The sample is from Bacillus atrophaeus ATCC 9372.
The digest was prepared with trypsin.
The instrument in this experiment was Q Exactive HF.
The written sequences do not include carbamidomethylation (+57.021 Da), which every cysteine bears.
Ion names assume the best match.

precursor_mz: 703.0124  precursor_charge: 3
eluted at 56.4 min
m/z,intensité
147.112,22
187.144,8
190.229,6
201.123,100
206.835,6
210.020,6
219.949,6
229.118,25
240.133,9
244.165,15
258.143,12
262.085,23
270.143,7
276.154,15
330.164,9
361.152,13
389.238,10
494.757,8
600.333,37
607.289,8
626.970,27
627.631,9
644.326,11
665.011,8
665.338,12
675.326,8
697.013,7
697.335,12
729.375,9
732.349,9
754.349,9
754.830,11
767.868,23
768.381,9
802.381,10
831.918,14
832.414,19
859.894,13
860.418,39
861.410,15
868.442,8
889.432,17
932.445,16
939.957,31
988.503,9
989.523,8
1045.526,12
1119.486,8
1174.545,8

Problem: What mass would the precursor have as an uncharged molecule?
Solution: Mass (neutral) 2106.015 Da, computed as (m/z − 1.00728) × 3.

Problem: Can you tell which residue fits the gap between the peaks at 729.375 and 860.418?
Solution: For a gap of 131.043, the match is methionine (M), with residue mass 131.040.

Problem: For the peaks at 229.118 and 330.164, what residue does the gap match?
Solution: The observed gap, 101.046, agrees with the residue mass of threonine (T), 101.048.

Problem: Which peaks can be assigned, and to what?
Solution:
* 201.123 = a2
* 860.418 = y7
* 600.333 = y5
* 939.957 = y17++
* 626.970 = y17+++
* 229.118 = b2
* 767.868 = y14++
* 147.112 = y1
* 832.414 = y15++ M+1
* 889.432 = y16++
* 276.154 = y2
* 831.918 = y15++
* 859.894 = b16++
* 258.143 = y2-H2O
* 697.335 = precursor-NH3+++
* 644.326 = b6
* 389.238 = y3
* 729.375 = y6
* 988.503 = y8
* 330.164 = b3
* 754.349 = b14++
* 732.349 = y13++
* 494.757 = y8++
* 697.013 = precursor-H2O+++

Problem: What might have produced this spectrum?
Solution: DITDKATSTGEKMEPNIEK
Match confidence: 99%